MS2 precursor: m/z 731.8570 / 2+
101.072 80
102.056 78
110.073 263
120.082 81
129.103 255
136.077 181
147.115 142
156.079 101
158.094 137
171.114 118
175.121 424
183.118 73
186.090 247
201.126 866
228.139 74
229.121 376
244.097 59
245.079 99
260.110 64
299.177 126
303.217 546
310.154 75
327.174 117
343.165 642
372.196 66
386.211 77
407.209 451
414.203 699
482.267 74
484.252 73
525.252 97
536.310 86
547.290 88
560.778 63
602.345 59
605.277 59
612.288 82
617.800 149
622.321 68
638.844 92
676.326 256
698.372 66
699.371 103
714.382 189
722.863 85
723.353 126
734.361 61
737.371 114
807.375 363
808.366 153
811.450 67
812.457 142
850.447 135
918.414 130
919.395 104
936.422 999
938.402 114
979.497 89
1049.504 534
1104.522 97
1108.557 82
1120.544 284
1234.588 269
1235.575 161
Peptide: DINAIEMEEDKR (confidence 99%)
Chemical formula: C59H99N17O24S; Error: +15.4 ppm; Intensity explained: 61%; Protein match: RNA-binding protein 25 (RBM25, P49756); Specificity: one end was not made by the enzyme
Peak annotations: 102.056 = E immonium, 158.094 = y1-NH3, 175.121 = y1, 186.090 = int(NA), 201.126 = a2, 228.139 = int(IN), 229.121 = b2, 245.079 = int(ED), 299.177 = int(INA), 303.217 = y2, 343.165 = b3, 386.211 = a4, 414.203 = b4, 525.252 = y8++, 547.290 = y4, 560.778 = y9++, 617.800 = y10++, 807.375 = y6, 918.414 = y7-H2O, 919.395 = y7-NH3, 936.422 = y7, 1049.504 = y8, 1120.544 = y9, 1234.588 = y10

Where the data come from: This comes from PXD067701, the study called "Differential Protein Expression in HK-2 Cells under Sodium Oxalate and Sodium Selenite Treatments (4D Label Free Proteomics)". Material from Homo sapiens was analysed. Conditions of this sample: strain: HK-2; material: cells. Enzyme: trypsin. The mass spectrometer used was Q Exactive, with HCD as the fragmentation method.